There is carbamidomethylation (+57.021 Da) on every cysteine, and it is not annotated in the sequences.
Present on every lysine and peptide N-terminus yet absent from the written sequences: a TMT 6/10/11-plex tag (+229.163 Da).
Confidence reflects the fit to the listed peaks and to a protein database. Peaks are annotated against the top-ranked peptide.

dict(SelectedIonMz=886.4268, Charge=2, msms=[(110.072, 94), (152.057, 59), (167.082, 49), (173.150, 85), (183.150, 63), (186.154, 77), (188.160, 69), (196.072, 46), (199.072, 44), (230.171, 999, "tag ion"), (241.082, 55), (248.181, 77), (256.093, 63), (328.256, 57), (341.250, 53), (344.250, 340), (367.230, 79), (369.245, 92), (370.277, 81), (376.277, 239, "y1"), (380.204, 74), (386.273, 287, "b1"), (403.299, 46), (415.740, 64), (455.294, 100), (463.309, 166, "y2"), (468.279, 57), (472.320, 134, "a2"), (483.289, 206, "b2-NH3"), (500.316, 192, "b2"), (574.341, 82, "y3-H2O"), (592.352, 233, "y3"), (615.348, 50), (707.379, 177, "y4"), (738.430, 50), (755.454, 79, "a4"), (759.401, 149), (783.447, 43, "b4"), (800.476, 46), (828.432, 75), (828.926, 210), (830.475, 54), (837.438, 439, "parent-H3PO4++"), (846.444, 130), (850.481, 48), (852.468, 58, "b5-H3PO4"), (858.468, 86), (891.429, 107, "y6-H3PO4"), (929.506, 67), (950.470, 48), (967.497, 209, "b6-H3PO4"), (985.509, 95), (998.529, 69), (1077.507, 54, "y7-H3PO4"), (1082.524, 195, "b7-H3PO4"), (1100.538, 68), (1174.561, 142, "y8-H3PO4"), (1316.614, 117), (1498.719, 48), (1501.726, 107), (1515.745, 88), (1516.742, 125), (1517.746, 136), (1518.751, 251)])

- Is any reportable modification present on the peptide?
  Yes (phosphorylation on S5).

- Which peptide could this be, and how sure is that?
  {"RNPWS[+79.9663]DDESK": 0.99}

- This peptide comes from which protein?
  DNA topoisomerase 2-beta (Top2b, Q64511), residues 1320 to 1329.

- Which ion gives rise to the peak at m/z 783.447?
  mz=783.447; ion=b4; description=the first 4 residues (RNPW), charge 1+

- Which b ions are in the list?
  b1, b2 and b4.

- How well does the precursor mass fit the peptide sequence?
  m/z (calc) = 886.4245; error = +2.6 ppm.